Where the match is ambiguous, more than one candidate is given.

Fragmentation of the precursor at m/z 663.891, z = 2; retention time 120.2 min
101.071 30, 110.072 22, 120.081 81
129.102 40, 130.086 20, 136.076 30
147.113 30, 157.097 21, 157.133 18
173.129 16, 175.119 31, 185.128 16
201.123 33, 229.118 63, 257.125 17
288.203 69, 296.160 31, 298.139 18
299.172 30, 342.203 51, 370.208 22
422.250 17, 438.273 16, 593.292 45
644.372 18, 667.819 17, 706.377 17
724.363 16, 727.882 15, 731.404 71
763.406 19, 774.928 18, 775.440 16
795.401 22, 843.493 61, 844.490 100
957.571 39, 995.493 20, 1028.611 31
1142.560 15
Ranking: {"LGQALLSAVADIR": "99%"}
PTMs: none
Elemental formula: C58H103N17O18
Monoisotopic mass: 1325.7667 Da
Intensity explained: 36%
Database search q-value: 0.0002
Protein match: GPI alpha-1,2-mannosyltransferase 3 (Pigb, Q9JJQ0)
Neutral mass: 1325.767 Da
Order taken from the database: L1-Q3, A8-D11
What each peak is: 844.490 = y8 | 731.404 = y7 | 288.203 = y2 | 957.571 = y9 | 1028.611 = y10 | 175.119 = y1 | 299.172 = b3 | 101.071 = immonium Q | 370.208 = b4 | 644.372 = y6 | 257.125 = internal GQA

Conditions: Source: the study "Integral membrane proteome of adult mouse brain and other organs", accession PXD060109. The sample comes from Mus musculus. Recorded for this sample: genotype: wild type; material: intestine; extract: integral membrane fraction (carbonate-extracted); time: adult. Digestion was done with trypsin.